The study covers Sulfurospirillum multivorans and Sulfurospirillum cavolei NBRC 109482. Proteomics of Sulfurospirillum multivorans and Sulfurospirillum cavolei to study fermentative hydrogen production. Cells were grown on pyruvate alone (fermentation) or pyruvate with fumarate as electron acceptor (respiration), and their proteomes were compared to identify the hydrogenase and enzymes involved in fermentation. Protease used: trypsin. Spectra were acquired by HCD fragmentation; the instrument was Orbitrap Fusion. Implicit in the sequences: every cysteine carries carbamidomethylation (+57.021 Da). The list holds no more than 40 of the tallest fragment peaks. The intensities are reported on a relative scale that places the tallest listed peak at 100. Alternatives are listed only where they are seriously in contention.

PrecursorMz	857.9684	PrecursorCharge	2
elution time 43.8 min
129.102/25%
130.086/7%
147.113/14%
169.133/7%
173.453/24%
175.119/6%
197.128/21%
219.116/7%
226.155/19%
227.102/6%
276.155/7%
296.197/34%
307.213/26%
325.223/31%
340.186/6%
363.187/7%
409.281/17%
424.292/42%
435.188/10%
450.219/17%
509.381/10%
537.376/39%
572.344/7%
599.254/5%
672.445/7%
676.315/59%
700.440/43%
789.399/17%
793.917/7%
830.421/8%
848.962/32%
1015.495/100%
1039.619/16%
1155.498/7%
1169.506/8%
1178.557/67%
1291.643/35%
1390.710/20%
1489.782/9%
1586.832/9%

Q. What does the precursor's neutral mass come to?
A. 1713.922 Da, calculated as (m/z − 1.00728) × 2.

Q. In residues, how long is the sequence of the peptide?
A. 15 amino acid residues.

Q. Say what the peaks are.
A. y_1-H2O = 129.10, y_1-NH3 = 130.09, y_1 = 147.11, PV-CO internal = 169.13, PV internal = 197.13, b_2 = 226.16, PE internal = 227.10, y_2 = 276.16, PVV internal = 296.20, b_3-H2O = 307.21, b_3 = 325.22, PEL internal = 340.19, y_3 = 363.19, PVVI internal = 409.28, b_4 = 424.29, y_4 = 450.22, a_5 = 509.38, b_5 = 537.38, PVVIY internal = 572.34, a_6 = 672.45, y_6 = 676.32, b_6 = 700.44, y_7 = 789.40, y_14^2 = 793.92, prec-H2O^2 = 848.96, y_9 = 1015.50, b_9 = 1039.62, y_10 = 1178.56, y_11 = 1291.64, y_12 = 1390.71, y_13 = 1489.78, y_14 = 1586.83

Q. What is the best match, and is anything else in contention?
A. {"KPVVIYPELPESSEK": "almost certain"}

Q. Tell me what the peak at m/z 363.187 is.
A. Peak at m/z 363.187, assigned y_3: the last 3 residues (SEK), charge 1+.

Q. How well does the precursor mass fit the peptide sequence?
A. The error is +1.9 ppm, given a calculated m/z of 857.9667.

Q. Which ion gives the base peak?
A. The signal at m/z 1015.495 is annotated y_9: the last 9 residues (PELPESSEK), charge 1+.

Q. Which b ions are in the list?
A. b2, b3, b4, b5, b6 and b9.